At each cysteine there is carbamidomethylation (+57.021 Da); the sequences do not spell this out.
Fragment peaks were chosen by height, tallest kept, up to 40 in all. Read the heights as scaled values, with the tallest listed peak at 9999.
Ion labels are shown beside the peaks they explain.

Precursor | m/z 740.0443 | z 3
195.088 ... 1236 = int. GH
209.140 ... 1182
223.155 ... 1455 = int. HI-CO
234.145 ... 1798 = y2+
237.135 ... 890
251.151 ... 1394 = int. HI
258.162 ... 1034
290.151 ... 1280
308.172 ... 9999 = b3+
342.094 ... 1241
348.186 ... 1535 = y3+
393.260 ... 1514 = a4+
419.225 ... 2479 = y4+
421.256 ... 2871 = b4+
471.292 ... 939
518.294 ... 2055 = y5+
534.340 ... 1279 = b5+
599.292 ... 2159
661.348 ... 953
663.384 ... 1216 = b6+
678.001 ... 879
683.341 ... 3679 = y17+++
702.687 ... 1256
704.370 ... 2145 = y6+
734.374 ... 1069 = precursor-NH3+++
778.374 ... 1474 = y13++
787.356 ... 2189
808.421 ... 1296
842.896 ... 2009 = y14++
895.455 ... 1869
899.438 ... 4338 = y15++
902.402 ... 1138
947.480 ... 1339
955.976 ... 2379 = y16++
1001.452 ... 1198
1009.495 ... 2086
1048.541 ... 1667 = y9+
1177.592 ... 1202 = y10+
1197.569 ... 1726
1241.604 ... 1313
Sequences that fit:
* LGHILEYNTETDKWVANSK, 0.99
Modifications: none | Chemical formula: C99H152N26O32 | Calculated monoisotopic mass: 2217.1066 Da | Cleavages seen: 12 of 18 | Protein: Kelch-like protein 7 (KLHL7, Q8IXQ5) | Residues the ladder does not order: L1-G2, Y7-T9, T11-K13, S18-K19

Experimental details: The analysed material came from Homo sapiens. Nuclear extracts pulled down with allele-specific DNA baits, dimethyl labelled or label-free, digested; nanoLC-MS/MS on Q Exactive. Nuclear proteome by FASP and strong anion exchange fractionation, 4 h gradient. Conditions of this sample: strain: LoVo. Protease for the digest: trypsin. MS2 fragmentation method: HCD.